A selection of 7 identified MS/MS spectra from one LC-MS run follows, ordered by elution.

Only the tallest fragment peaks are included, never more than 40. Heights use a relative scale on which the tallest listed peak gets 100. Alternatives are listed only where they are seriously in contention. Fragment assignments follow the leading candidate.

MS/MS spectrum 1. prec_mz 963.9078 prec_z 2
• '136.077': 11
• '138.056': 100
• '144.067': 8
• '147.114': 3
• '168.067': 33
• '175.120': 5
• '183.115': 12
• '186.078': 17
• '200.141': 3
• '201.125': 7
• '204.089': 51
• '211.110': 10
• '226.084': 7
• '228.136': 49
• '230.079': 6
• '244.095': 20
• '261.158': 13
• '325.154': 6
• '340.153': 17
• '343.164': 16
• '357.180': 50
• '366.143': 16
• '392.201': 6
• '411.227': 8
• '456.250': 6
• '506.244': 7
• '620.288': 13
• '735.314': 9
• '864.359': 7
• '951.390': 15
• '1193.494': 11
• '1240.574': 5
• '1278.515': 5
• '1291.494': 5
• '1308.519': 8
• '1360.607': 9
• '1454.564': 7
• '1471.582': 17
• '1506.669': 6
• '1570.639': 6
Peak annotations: 136.077 Imm-Y, 147.114 y1, 200.141 a2, 211.110 b2-NH3, 226.084 internal NE-H2O, 228.136 b2, 230.079 internal DN, 244.095 internal NE, 261.158 y2, 325.154 internal NEV-H2O, 340.153 b3-NH3, 343.164 internal NEV, 357.180 b3, 392.201 y3, 456.250 b4, 506.244 y4, 620.288 y5, 735.314 y6, 864.359 y7, 951.390 y8, 1193.494 y10, 1291.494 y11-NH3, 1308.519 y11, 1454.564 y12-NH3, 1471.582 y12
Match: LNEVYDNQSEDNNMNK
Est. probability: 99%
Mods: none
Molecular formula: C77H119N23O33S
Explained intensity: 53%
Order not fixed by the main ion series: L1-N2, N7-Q8

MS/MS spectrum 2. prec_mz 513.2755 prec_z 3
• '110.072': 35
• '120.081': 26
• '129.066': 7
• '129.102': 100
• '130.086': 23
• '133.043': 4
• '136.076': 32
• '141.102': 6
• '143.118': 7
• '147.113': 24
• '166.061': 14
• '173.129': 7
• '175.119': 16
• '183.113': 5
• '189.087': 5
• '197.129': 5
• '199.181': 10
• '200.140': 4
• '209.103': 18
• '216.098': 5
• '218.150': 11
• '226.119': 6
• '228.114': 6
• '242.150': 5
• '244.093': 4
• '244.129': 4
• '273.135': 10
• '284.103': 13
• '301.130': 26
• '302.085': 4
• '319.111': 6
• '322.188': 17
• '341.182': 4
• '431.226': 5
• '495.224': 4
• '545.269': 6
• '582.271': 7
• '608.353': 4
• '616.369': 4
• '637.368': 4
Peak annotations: 110.072 Imm-H, 120.081 Imm-F, 129.102 y1-H2O, 130.086 y1-NH3, 136.076 Imm-Y, 147.113 y1, 273.135 a2, 301.130 b2, 341.182 internal PDK, 637.368 y5
Match: YHPDKFLTNFKK
Est. probability: 90%
Mods: none
Molecular formula: C74H108N18O18
Explained intensity: 57%
Order not fixed by the main ion series: Y1-H2, P3-L7, T8-K11

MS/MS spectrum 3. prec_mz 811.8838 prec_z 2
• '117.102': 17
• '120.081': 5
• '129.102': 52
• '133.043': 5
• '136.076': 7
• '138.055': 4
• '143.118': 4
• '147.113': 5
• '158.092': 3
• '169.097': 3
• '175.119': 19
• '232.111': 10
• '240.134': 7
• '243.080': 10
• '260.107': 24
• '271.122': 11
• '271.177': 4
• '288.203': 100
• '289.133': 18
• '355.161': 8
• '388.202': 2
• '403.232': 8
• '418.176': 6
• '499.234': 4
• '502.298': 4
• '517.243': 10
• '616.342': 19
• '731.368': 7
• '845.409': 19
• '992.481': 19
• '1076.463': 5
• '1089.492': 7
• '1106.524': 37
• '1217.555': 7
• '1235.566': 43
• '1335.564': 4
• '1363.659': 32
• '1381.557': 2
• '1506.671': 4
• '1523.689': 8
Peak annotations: 120.081 Imm-F, 133.043 Imm-C(cam), 158.092 y1-NH3, 175.119 y1, 232.111 a2, 260.107 b2, 271.177 y2-NH3, 288.203 y2, 289.133 internal C[Carbamidomethyl]K, 388.202 b3, 403.232 y3, 418.176 internal C[Carbamidomethyl]KE, 499.234 b4-H2O, 502.298 y4, 517.243 b4, 616.342 y5, 731.368 y6, 845.409 y7, 992.481 y8, 1089.492 y9-NH3, 1106.524 y9, 1217.555 y10-H2O, 1235.566 y10, 1335.564 b11, 1363.659 y11, 1506.671 y12-NH3, 1523.689 y12
Match: VC[Carbamidomethyl]KENFNDNVDLR
Est. probability: 99%
Mods: carbamidomethylation on C2
Molecular formula: C67H107N21O24S
Explained intensity: 76%
Order not fixed by the main ion series: none

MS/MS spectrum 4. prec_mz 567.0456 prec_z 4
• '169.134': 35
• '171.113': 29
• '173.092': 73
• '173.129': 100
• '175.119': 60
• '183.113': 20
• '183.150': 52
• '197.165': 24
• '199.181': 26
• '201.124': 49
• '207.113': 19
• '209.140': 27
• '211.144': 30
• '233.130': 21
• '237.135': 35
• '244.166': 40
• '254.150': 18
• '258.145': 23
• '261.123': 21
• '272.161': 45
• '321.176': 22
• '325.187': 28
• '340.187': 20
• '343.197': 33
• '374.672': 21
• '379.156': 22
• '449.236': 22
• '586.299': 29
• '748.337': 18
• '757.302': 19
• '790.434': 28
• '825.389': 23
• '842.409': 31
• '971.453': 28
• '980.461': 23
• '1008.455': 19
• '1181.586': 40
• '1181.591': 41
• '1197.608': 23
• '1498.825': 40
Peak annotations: 169.134 b3-H2O^2+, 321.176 y3, 325.187 b6-NH3^2+, 340.187 internal PLE, 449.236 y4, 586.299 y5, 825.389 y7-NH3, 842.409 y7, 971.453 y8, 1181.591 y10
Match: KLLSSHSLSMPLEQQHQSSK
Est. probability: 90%
Mods: none
Molecular formula: C96H161N29O32S
Explained intensity: 22%
Order not fixed by the main ion series: K1-M10, P11-L12, S18-K20

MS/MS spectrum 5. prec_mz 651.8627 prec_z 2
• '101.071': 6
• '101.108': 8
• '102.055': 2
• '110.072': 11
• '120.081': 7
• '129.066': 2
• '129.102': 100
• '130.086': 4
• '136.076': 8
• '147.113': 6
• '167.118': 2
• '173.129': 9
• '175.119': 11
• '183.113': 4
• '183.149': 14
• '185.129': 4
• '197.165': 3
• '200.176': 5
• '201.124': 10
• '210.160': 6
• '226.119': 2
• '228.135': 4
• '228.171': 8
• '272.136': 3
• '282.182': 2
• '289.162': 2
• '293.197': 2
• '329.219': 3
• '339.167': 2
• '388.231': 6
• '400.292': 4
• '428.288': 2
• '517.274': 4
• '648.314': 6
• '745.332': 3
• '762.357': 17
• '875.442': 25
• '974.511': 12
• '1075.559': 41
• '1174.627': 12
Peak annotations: 101.108 a1, 102.055 Imm-E, 173.129 internal VT-CO, 175.119 y1, 183.113 internal VT-H2O, 200.176 a2, 201.124 internal VT, 210.160 b2-H2O, 228.135 internal LN, 228.171 b2, 272.136 y2-NH3, 289.162 y2, 329.219 b3, 388.231 y3, 400.292 a4, 428.288 b4, 517.274 y4, 648.314 y5, 745.332 y6-NH3, 762.357 y6, 875.442 y7, 974.511 y8, 1075.559 y9, 1174.627 y10
Match: KVTVLNMEVNR
Est. probability: 99%
Mods: none
Molecular formula: C55H99N17O17S
Explained intensity: 54%
Order not fixed by the main ion series: none

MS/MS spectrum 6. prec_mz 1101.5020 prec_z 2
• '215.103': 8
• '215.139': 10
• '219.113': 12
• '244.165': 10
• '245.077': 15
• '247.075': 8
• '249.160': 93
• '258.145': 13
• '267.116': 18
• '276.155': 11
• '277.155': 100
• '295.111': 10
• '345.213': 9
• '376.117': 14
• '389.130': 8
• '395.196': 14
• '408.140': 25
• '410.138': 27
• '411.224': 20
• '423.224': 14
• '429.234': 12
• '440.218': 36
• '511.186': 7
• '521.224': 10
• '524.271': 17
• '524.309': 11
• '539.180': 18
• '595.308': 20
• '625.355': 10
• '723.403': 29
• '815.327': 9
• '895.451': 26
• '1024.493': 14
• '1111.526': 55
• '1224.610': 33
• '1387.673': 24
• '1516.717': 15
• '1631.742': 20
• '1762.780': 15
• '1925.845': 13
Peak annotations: 245.077 internal DE, 247.075 internal MD, 249.160 a2, 258.145 y2-H2O, 267.116 internal YM-CO, 276.155 y2, 277.155 b2, 295.111 internal YM, 376.117 internal MDE, 389.130 internal SEGD, 408.140 internal DEY, 410.138 internal YMD, 423.224 y3, 440.218 b3, 521.224 internal DEYL, 524.271 y4, 539.180 internal YMDE, 595.308 y5, 723.403 y6, 815.327 b6, 895.451 y8, 1024.493 y9, 1111.526 y10, 1224.610 y11, 1387.673 y12, 1516.717 y13, 1631.742 y14, 1762.780 y15, 1925.845 y16
Match: YLYMDEYLSEGDKATFEK
Est. probability: 99%
Mods: none
Molecular formula: C100H144N20O34S
Explained intensity: 85%
Order not fixed by the main ion series: Y1-L2, G11-D12, E17-K18

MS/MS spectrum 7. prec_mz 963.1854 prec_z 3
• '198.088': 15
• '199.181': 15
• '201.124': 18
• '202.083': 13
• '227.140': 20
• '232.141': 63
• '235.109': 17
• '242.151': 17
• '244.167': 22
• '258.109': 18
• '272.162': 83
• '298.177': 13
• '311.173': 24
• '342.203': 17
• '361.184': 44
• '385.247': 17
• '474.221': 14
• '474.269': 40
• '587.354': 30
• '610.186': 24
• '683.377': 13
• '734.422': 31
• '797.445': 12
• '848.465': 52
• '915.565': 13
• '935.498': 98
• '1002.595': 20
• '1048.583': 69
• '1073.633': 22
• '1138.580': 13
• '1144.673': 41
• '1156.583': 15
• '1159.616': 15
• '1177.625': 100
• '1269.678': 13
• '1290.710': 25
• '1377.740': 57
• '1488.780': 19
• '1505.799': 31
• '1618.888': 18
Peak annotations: 201.124 internal LS, 202.083 internal SN, 232.141 y2, 242.151 internal IQ, 244.167 a3, 272.162 b3, 298.177 internal SPL, 342.203 internal LID, 361.184 y3, 385.247 b4, 474.269 y4, 587.354 y5, 734.422 y6, 797.445 b8, 848.465 y7, 935.498 y8, 1048.583 y9, 1138.580 b12-H2O, 1156.583 b12, 1159.616 y10-H2O, 1177.625 y10, 1269.678 b13, 1290.710 y11, 1377.740 y12, 1488.780 y13-NH3, 1505.799 y13, 1618.888 y14
Match: SALIDSPLSNTGIIQSIELSNFLLEGR
Est. probability: 99%
Mods: none
Molecular formula: C127H211N33O43
Explained intensity: 79%
Order not fixed by the main ion series: S1-L3, D5-L8, S9-G12, G26-R27

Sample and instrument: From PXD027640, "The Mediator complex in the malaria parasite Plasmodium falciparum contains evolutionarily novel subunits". The sample was sourced from Plasmodium falciparum 3D7. The study asks whether Plasmodium falciparum has a Mediator complex. It identifies interaction partners of the conserved Mediator subunit PfMed31 by co-immunoprecipitation of HA-tagged PfMed31 from parasites, followed by mass spectrometry. Only one pull-down run is deposited. Experimental condition: strain: 3D7; genotype: PfMed31 HA-tagged; treatment: bait: PfMed31-HA. The peptides result from digestion with trypsin. Instrument used: Q Exactive.